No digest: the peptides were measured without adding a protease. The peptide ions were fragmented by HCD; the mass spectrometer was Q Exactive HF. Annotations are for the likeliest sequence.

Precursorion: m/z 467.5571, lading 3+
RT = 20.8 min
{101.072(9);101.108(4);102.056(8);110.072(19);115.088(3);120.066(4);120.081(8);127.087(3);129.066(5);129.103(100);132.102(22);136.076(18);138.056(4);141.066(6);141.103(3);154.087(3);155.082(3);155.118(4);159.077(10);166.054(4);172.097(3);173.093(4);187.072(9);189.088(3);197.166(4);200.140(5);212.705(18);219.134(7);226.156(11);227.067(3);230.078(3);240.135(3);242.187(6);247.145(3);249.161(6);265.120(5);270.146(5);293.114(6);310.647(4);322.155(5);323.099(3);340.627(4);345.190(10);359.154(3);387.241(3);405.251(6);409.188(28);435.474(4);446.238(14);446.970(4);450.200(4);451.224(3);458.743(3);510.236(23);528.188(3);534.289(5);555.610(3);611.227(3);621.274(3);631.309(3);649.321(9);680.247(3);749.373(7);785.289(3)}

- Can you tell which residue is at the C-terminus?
  Methionine, i.e. M.

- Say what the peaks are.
  166.05 y1, 322.16 y2, 409.19 y3, 510.24 y4, 242.19 b2, 405.25 b3, 534.29 b4, 649.32 b5, 345.19 y3-CH4SO, 446.24 y4-CH4SO, 621.27 y5-NH3, 310.65 y5-H2O 2+, 387.24 b3-H2O, 631.31 b5-H2O, 101.11 a1, 101.07 imm. Q, 102.06 imm. E, 136.08 imm. Y

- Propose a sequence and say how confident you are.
  KLYEDNQTSRM(+15.99) (0.99)

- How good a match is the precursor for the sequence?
  With a calculated m/z of 467.5540, the error comes to +6.6 ppm.

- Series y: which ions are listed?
  y1, y2, y3 and y4.